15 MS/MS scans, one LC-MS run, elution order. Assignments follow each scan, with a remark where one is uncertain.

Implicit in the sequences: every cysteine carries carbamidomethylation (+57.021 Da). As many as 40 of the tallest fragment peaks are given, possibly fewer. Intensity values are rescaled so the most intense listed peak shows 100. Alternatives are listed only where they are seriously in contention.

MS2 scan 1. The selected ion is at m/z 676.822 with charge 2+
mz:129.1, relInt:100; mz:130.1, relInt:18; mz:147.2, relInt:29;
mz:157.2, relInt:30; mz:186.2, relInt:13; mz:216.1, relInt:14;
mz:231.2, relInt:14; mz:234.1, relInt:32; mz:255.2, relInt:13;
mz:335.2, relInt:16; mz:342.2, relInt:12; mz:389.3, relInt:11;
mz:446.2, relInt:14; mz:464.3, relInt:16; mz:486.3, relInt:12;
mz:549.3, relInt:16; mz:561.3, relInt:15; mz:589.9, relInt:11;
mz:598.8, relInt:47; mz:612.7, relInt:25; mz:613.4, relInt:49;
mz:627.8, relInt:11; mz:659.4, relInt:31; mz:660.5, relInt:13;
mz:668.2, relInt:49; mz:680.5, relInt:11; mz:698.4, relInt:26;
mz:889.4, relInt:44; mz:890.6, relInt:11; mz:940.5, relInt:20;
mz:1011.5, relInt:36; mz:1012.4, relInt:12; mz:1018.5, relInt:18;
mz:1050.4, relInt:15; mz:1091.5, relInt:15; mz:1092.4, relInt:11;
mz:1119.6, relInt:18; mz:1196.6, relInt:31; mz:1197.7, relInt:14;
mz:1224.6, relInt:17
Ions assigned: 129.1 -> a2, 668.2 -> precursor-H2O++, 598.8 -> y11++, 889.4 -> b9, 1011.5 -> y9, 234.1 -> y2, 1196.6 -> y11, 157.2 -> b2, 147.2 -> y1, 698.4 -> y6, 940.5 -> y8, 1018.5 -> b10, 1119.6 -> b11, 335.2 -> y3, 464.3 -> y4, 561.3 -> y10-H2O++, 1091.5 -> a11, 446.2 -> y4-H2O, 216.1 -> y2-H2O, 1197.7 -> y11 13C, 186.2 -> a3, 1012.4 -> y9 13C, 342.2 -> b4, 890.6 -> b9 13C, 589.9 -> y11-H2O++
Candidates, best first:
#1 GVGQANKPDETSK and a sodium ion in place of a proton (+21.982 Da), position not fixed by the fragments | 0.90

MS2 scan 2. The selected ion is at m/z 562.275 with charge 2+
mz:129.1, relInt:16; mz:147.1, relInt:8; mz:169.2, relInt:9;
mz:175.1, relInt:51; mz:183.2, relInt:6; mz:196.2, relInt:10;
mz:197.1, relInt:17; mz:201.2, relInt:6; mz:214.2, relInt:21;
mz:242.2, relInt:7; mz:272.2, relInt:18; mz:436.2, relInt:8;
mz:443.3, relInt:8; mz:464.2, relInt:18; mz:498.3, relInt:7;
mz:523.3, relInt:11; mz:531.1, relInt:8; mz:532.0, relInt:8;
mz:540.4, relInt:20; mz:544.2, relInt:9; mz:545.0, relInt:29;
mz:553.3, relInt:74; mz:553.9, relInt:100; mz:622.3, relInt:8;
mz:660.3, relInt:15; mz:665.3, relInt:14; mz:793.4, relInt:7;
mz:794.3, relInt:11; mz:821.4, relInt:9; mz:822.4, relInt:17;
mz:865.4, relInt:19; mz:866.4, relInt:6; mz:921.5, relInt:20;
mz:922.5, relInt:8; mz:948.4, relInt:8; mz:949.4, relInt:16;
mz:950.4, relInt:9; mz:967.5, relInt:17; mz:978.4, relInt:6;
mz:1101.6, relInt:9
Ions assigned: 553.3 -> precursor-H2O++, 175.1 -> y1, 214.2 -> a2, 865.4 -> y8-NH3, 464.2 -> b4, 949.4 -> b9, 660.3 -> y6, 665.3 -> a7, 794.3 -> y7-NH3, 950.4 -> b9 13C, 821.4 -> b8, 436.2 -> a4, 622.3 -> b6, 242.2 -> b2, 498.3 -> y9++, 866.4 -> y8-NH3 13C, 978.4 -> y9-NH3
Candidates, best first:
#1 QLAEGTAQQR plus a sodium ion in place of a proton (+21.982 Da), site not determined | 0.90

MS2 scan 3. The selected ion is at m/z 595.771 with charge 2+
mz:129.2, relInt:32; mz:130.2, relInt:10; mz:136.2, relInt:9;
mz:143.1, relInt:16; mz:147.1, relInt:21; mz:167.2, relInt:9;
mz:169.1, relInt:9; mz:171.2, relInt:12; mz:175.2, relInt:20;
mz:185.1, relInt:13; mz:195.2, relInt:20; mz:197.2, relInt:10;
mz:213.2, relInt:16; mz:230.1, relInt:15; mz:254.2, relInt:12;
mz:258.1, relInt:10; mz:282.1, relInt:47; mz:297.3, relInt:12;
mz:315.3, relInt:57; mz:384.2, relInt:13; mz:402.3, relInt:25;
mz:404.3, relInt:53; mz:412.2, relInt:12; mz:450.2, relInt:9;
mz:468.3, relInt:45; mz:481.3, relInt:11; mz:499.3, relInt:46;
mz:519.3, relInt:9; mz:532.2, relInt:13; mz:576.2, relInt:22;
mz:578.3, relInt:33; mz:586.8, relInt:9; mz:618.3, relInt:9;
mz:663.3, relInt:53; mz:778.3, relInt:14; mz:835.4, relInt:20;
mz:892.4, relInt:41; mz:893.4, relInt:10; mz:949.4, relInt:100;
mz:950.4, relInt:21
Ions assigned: 949.4 -> y11, 663.3 -> y7, 404.3 -> y4, 892.4 -> y10, 129.2 -> b2, 576.2 -> y6, 950.4 -> y11 13C, 835.4 -> y9, 175.2 -> y1, 778.3 -> y8, 893.4 -> y10 13C, 586.8 -> precursor-H2O++, 519.3 -> y5
Candidates, best first:
#1 AGLGGGDSGDGTAR | 0.99

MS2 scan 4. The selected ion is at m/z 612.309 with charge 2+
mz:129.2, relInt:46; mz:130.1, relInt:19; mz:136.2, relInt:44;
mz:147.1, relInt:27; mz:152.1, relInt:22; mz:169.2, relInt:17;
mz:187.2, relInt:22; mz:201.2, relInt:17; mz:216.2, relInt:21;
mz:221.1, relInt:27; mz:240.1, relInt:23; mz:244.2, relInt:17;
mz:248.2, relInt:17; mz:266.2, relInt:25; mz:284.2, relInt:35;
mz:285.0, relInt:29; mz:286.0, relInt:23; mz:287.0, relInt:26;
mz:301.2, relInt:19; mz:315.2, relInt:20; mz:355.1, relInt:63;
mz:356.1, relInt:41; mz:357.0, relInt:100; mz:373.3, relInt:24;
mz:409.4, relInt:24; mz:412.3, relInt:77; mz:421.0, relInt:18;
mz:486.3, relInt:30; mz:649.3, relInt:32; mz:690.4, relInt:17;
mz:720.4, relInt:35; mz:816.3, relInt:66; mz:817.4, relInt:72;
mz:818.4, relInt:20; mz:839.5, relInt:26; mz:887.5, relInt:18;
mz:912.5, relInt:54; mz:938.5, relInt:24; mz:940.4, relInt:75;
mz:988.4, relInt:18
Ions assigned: 940.4 -> b9, 129.2 -> y1-H2O, 284.2 -> y2, 147.1 -> y1, 839.5 -> y7, 266.2 -> y2-H2O, 938.5 -> y8, 187.2 -> b2, 690.4 -> b7, 169.2 -> b2-H2O
Candidates, best first:
#1 EGVVGPELHHK plus a sodium ion in place of a proton (+21.982 Da), site not determined | 0.90

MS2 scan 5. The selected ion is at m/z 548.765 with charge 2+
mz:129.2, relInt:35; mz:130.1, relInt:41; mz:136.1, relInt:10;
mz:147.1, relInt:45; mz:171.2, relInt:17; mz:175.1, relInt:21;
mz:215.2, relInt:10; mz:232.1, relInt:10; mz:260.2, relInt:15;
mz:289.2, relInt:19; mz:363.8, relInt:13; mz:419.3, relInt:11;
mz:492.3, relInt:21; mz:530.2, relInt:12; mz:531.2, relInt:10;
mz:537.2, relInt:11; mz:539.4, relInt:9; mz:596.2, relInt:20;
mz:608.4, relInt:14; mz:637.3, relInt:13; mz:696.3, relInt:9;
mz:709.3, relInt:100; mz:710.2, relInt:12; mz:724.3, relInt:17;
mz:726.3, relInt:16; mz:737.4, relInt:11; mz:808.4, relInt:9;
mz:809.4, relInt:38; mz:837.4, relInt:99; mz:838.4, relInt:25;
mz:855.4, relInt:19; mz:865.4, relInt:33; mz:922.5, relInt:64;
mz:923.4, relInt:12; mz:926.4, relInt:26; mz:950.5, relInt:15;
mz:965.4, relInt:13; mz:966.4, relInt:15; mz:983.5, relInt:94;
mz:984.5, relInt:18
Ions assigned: 709.3 -> b7, 837.4 -> b8, 983.5 -> y9, 147.1 -> y1, 130.1 -> y1-NH3, 129.2 -> y1-H2O, 926.4 -> y8, 838.4 -> b8 13C, 492.3 -> y9++, 984.5 -> y9 13C, 171.2 -> b2, 950.5 -> b9, 260.2 -> y2, 965.4 -> y9-H2O, 637.3 -> y5-NH3, 710.2 -> b7 13C
Candidates, best first:
#1 LGGSQEDQIK plus a sodium ion in place of a proton (+21.982 Da), site not determined | 0.90

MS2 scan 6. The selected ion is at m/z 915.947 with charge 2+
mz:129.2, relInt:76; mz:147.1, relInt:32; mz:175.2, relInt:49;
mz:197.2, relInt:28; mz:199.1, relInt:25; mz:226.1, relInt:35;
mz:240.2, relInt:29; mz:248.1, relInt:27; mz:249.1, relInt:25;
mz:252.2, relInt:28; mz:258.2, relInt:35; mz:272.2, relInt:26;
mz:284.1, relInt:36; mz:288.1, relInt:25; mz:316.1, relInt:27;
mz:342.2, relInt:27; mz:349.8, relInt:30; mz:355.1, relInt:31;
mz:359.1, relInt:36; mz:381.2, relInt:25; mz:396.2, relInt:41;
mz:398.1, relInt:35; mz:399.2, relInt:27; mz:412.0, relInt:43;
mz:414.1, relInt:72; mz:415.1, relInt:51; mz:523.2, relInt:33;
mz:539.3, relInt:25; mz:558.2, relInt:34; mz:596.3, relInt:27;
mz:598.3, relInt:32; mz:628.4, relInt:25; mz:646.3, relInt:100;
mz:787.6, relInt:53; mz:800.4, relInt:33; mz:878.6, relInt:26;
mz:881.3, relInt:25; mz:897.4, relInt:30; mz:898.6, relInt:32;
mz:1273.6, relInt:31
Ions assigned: 646.3 -> y6, 129.2 -> y1-H2O, 558.2 -> b5, 147.1 -> y1, 1273.6 -> y12, 355.1 -> b3-NH3, 240.2 -> b2-NH3, 248.1 -> y2, 878.6 -> y8, 628.4 -> y6-H2O or y12-H2O++
Candidates, best first:
#1 KQN[Deamidated]ADPQAVTMPATETK | 0.55
#2 KQ[Deamidated]NADPQAVTMPATETK | 0.25
The peaks do not settle the modification site.

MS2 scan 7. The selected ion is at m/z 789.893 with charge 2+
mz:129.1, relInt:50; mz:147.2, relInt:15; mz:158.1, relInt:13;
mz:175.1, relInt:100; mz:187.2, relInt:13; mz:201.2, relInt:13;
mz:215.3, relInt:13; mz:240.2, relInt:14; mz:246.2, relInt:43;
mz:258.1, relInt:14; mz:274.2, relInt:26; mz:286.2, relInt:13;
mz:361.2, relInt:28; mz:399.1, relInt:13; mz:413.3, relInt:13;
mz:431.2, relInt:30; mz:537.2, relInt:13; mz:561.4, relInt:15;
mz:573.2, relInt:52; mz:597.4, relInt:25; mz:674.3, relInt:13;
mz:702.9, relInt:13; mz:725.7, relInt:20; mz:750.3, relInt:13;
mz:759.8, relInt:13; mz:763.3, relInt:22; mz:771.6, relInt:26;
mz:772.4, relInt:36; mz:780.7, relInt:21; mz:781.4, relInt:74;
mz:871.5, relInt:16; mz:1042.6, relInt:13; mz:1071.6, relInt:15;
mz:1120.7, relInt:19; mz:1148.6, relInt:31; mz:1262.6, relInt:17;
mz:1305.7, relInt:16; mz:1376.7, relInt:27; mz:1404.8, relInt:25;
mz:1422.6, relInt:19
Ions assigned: 175.1 -> y1, 1148.6 -> b9, 431.2 -> y3, 1376.7 -> a11, 1404.8 -> b11, 780.7 -> precursor-H2O++, 1120.7 -> a9, 1305.7 -> y10-NH3, 240.2 -> b2-NH3, 413.3 -> y3-H2O, 1042.6 -> y8, 286.2 -> y2-NH3, 158.1 -> y1-NH3, 702.9 -> b11++, 537.2 -> b4
Candidates, best first:
#1 KQEELQQLEQQR + a sodium ion in place of a proton (+21.982 Da) (site open) | 0.40

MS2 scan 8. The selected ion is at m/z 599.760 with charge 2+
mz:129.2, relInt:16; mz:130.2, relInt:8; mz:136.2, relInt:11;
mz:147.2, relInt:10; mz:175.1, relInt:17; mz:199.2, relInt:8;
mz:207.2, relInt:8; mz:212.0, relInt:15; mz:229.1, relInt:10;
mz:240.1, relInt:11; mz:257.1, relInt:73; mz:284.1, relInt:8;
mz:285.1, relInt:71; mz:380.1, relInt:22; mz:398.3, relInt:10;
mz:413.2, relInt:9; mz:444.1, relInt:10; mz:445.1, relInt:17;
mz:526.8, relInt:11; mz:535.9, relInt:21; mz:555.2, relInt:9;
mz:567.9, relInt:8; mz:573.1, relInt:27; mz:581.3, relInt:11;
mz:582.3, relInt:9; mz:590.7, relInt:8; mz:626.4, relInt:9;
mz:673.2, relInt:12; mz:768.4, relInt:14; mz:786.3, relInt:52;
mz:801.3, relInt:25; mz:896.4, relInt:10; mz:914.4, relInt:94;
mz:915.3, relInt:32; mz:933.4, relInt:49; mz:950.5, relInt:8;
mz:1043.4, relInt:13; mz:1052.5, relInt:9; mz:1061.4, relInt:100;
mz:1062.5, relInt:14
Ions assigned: 1061.4 -> y8, 914.4 -> y7, 257.1 -> a2, 285.1 -> b2, 573.1 -> y4, 801.3 -> y6, 380.1 -> b3-H2O, 129.2 -> y1-H2O, 1062.5 -> y8 13C, 1043.4 -> y8-H2O, 526.8 -> b8++, 444.1 -> y3, 896.4 -> y7-H2O, 147.2 -> y1, 398.3 -> b3, 626.4 -> b5, 555.2 -> y4-H2O, 1052.5 -> b8, 590.7 -> precursor-H2O++, 284.1 -> y2
Candidates, best first:
#1 HFILDECDK, carrying a sodium ion in place of a proton (+21.982 Da) at an undetermined site | 0.90

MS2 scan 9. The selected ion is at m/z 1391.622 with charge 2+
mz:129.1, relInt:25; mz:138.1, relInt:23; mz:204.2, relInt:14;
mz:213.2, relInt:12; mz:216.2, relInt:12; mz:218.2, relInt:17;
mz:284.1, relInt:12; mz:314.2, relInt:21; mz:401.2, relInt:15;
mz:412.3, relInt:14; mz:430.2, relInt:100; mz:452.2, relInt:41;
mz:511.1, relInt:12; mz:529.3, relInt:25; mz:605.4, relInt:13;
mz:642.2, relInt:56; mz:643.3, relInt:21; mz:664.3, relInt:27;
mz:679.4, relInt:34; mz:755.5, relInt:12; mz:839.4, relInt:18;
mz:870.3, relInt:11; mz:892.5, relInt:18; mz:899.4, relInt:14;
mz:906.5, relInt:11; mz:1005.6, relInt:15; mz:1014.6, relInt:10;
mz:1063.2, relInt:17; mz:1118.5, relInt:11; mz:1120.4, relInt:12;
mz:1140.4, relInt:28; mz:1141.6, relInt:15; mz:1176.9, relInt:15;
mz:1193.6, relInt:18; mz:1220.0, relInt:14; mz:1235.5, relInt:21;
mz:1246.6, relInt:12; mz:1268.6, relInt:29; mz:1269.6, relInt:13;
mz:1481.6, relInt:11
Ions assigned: 430.2 -> y4, 642.2 -> y6, 1268.6 -> y22-H2O++, 129.1 -> y1-H2O, 643.3 -> y6 13C, 1235.5 -> b11, 892.5 -> y8, 218.2 -> y2, 412.3 -> y4-H2O, 1220.0 -> y21++, 755.5 -> y7, 1120.4 -> b10, 1246.6 -> y11, 1118.5 -> y10, 1014.6 -> b17++
Candidates, best first:
#1 IDDPTDSKPEDWDKPEHIPDPDAK, carrying a sodium ion in place of a proton (+21.982 Da) at an undetermined site | 0.40

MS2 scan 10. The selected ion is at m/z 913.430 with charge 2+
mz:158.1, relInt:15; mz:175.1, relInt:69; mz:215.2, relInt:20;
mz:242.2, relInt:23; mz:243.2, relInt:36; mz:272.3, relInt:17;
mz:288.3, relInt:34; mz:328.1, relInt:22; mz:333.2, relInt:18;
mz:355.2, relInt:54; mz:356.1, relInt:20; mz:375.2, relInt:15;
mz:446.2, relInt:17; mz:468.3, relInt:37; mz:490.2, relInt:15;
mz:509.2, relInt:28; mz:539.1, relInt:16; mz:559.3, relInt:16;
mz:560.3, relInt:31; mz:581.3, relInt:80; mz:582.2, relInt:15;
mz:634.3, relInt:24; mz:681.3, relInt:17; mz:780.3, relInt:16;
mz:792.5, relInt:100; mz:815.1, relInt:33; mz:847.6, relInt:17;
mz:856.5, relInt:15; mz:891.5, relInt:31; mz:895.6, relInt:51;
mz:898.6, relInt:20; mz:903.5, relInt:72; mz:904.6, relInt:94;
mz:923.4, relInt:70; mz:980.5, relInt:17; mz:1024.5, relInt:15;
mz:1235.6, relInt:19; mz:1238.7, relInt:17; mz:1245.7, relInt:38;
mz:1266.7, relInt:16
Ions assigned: 792.5 -> y16++, 904.6 -> precursor-H2O++, 581.3 -> b6, 903.5 -> y9, 923.4 -> b9, 175.1 -> y1, 1245.7 -> y12, 243.2 -> b2, 560.3 -> y6, 215.2 -> a2, 681.3 -> a7, 272.3 -> a3, 559.3 -> y11++, 780.3 -> a8, 1266.7 -> b12, 582.2 -> b6 13C, 158.1 -> y1-NH3, 1024.5 -> b10
Candidates, best first:
#1 IEGSGDQVDTLELSGGAR plus a sodium ion in place of a proton (+21.982 Da), site not determined | 0.40

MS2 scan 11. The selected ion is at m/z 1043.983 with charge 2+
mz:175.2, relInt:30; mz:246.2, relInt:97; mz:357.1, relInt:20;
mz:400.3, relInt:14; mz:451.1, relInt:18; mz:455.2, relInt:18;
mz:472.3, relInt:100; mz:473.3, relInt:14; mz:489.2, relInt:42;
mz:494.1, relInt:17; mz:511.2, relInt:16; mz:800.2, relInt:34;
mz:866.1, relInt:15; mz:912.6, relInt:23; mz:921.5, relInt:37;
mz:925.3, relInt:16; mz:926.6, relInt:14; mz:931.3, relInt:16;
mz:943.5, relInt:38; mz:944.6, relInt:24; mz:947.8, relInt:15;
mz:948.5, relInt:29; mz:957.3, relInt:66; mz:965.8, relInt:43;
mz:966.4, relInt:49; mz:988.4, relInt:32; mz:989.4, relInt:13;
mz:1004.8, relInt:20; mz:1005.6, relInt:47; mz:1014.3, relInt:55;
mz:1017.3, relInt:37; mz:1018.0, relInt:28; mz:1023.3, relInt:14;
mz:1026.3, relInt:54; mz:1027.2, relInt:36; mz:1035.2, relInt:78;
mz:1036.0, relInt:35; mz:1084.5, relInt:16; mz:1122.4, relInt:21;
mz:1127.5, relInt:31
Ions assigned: 472.3 -> b4, 246.2 -> y2, 1035.2 -> precursor-H2O++, 966.4 -> y17++, 489.2 -> y4, 921.5 -> b16++ or y16-H2O++, 175.2 -> y1, 1122.4 -> y9, 357.1 -> b3, 455.2 -> b4-NH3, 511.2 -> b5-H2O, 866.1 -> y15++, 473.3 -> b4 13C
Candidates, best first:
#1 RAEDGSVIDYELIDQDAR with a sodium ion in place of a proton (+21.982 Da); the site is not settled | 0.40

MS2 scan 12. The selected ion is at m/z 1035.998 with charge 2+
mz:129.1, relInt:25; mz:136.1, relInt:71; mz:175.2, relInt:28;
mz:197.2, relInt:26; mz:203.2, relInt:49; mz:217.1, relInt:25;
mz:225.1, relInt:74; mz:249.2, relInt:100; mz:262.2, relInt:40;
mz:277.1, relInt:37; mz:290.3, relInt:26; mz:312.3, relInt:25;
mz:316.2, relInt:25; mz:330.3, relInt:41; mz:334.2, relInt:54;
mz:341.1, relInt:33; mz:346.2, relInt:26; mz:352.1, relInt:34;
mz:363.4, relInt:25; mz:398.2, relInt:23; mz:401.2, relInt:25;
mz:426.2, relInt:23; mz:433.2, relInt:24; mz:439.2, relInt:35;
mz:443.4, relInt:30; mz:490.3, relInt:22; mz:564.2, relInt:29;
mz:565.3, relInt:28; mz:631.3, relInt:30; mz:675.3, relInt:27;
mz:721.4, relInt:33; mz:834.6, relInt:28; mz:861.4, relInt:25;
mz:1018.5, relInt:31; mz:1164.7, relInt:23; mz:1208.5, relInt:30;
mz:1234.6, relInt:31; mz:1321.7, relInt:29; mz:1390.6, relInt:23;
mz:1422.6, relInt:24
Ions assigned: 136.1 -> Y immonium, 334.2 -> b3-H2O, 439.2 -> b4, 352.1 -> b3, 631.3 -> b6-H2O, 1208.5 -> y10, 1321.7 -> y11, 197.2 -> b2-H2O, 129.1 -> y1-H2O, 1422.6 -> y12, 1390.6 -> a12, 490.3 -> y5
Candidates, best first:
#1 ITHSPLTICFPEYTGANK with a sodium ion in place of a proton (+21.982 Da); the site is not settled | 0.40

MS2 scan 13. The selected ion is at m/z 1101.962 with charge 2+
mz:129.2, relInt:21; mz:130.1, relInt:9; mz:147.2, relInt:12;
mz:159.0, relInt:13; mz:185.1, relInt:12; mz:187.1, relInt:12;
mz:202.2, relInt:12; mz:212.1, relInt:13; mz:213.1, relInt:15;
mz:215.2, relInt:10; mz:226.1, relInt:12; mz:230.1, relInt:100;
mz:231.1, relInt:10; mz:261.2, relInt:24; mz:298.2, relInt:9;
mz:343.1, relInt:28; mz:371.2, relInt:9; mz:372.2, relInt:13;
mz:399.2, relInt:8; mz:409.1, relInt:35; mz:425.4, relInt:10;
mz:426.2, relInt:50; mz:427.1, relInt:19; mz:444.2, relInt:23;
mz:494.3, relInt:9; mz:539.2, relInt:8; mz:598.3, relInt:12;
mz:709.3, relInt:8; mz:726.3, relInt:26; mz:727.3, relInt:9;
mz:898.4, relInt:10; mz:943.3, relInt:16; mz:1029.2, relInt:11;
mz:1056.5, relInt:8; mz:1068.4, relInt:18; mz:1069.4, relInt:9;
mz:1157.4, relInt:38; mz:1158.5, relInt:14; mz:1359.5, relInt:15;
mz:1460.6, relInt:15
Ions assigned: 230.1 -> b2, 426.2 -> b4-H2O, 1157.4 -> y10, 343.1 -> b3, 726.3 -> y6, 261.2 -> y2, 444.2 -> b4, 129.2 -> y1-H2O, 213.1 -> b2-NH3, 1359.5 -> y12, 1460.6 -> y13, 1158.5 -> y10 13C, 159.0 -> W immonium, 372.2 -> y3-NH3, 212.1 -> b2-H2O, 147.2 -> y1, 202.2 -> a2, 898.4 -> y8, 371.2 -> y3-H2O, 727.3 -> y6 13C, 539.2 -> b5-H2O, 709.3 -> y6-NH3
Candidates, best first:
#1 DNLTLWTSDMQGDGEEQNK plus a sodium ion in place of a proton (+21.982 Da), site not determined | 0.90

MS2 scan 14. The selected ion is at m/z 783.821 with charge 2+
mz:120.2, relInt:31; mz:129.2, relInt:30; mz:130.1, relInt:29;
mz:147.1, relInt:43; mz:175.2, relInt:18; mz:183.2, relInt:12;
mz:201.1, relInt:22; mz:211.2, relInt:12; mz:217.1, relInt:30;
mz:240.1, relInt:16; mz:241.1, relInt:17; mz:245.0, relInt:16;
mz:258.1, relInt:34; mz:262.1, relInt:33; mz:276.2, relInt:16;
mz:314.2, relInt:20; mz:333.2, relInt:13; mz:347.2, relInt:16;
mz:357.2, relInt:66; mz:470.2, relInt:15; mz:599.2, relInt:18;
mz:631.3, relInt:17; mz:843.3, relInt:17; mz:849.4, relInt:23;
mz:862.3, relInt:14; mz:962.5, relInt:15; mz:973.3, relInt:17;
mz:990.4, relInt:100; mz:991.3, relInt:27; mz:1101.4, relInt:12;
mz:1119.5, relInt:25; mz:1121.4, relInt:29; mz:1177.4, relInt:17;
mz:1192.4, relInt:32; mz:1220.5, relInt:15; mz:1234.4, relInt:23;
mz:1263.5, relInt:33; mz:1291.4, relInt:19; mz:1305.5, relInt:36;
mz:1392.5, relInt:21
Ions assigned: 990.4 -> y8, 147.1 -> y1, 1305.5 -> y11, 258.1 -> y2-H2O, 262.1 -> b2, 1263.5 -> a11, 1192.4 -> a10, 129.2 -> y1-H2O, 1121.4 -> b9, 991.3 -> y8 13C, 1119.5 -> y9, 1234.4 -> y10, 1392.5 -> a12, 1291.4 -> b11, 973.3 -> b8-NH3, 843.3 -> y7, 276.2 -> y2, 245.0 -> b2-NH3, 347.2 -> y3, 1220.5 -> b10, 333.2 -> b3, 1101.4 -> y9-H2O
Candidates, best first:
#1 FNADEFEDMVAEK and a sodium ion in place of a proton (+21.982 Da), position not fixed by the fragments | 0.90

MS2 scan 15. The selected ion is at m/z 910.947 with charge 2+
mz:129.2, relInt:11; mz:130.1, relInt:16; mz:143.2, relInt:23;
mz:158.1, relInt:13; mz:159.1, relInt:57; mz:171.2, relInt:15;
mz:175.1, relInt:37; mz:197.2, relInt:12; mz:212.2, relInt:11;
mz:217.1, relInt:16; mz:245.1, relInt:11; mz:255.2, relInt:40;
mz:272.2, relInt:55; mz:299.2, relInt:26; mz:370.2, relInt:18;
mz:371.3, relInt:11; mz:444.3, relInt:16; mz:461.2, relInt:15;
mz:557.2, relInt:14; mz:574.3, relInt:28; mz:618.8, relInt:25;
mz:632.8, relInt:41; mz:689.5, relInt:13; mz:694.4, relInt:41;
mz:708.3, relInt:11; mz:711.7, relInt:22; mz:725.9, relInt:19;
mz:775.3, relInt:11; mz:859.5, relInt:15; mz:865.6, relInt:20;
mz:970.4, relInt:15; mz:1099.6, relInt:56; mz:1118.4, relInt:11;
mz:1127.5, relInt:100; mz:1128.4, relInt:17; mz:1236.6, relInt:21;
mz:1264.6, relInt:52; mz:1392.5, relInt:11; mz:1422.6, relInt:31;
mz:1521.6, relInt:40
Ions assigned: 1127.5 -> b10, 159.1 -> W immonium, 1099.6 -> a10, 272.2 -> y2, 1264.6 -> b11, 694.4 -> y5, 632.8 -> b11++, 255.2 -> y2-NH3, 175.1 -> y1, 299.2 -> b3, 143.2 -> a2, 1236.6 -> a11, 725.9 -> b12++, 370.2 -> b4, 1128.4 -> b10 13C, 171.2 -> b2, 557.2 -> y4, 158.1 -> y1-NH3, 775.3 -> b13++
Candidates, best first:
#1 AVQALCAVYEHWVPR with a sodium ion in place of a proton (+21.982 Da); the site is not settled | 0.90

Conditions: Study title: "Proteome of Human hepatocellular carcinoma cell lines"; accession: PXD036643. This sample is of Homo sapiens origin. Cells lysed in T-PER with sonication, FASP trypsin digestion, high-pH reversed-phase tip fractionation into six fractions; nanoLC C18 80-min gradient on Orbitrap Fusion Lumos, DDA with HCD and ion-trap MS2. The sample: run type: fraction series; strain: HCCLM3; material: cultured cells; health: hepatocellular carcinoma; medium: DMEM with 10% fetal bovine serum; extract: whole-cell lysate tryptic peptides, high-pH reversed-phase fractionated; fraction: 1. Digestion was done with trypsin. MS2 fragmentation method: HCD. Fragment tolerance: 0.5 m/z.